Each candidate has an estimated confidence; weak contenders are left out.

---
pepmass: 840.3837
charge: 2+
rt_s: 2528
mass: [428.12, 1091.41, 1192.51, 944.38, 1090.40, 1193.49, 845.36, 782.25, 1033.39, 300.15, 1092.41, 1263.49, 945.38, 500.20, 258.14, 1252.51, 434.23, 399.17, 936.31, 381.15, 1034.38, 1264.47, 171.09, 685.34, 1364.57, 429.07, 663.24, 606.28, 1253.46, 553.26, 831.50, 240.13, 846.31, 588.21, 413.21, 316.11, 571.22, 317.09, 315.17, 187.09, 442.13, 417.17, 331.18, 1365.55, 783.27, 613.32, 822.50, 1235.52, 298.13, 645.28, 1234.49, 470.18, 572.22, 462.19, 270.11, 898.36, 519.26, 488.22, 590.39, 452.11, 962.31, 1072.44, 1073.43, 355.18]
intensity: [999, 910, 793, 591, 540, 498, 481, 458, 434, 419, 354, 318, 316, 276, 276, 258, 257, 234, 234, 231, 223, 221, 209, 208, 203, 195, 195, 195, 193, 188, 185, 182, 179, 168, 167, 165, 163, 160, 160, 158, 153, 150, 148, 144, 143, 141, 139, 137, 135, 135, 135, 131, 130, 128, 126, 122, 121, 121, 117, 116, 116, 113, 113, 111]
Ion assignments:
ion	m/z
b2	187.09
b3-H2O	298.13
b3	316.11
b4-H2O	399.17
y3	413.21
b4	417.17
b5-H2O	470.18
b5	488.22
y4	500.20
b6-H2O	571.22
y5	613.32
prec-H2O²⁺	831.50
y7	845.36
y7 13C	846.31
y8	944.38
y8 13C	945.38
y9	1091.41
y9 13C	1092.41
y10	1192.51
y10 13C	1193.49
y11	1263.49
y11 13C	1264.47
y12	1364.57
y12 13C	1365.55
Top hit: EGETATFVCELSHEK
Probability correct: 99%
Lower-ranked matches: nothing close
Modified residues: none
Calculated mass: 1678.7509 Da
Error: +1.2 ppm
Matched intensity: 45%
Backbone bonds with an ion: 10 of 14
Source protein: Titin (TTN, Q8WZ42)
Position in protein: 12514-12528
Measured neutral mass: 1678.753 Da

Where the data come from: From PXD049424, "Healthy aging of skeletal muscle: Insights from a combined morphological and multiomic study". The specimen is from Homo sapiens. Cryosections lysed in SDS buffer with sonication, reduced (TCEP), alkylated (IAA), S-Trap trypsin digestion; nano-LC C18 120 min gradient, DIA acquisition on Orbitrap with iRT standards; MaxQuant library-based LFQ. Experimental condition: material: skeletal muscle biopsy; clinical group: healthy (no neuromuscular disorder); extract: whole tissue protein lysate, tryptic digest. Cleaved with trypsin. Instrument = Orbitrap Fusion Lumos; fragmentation = HCD. Fragments were measured at unit resolution, so match them within 0.5 m/z.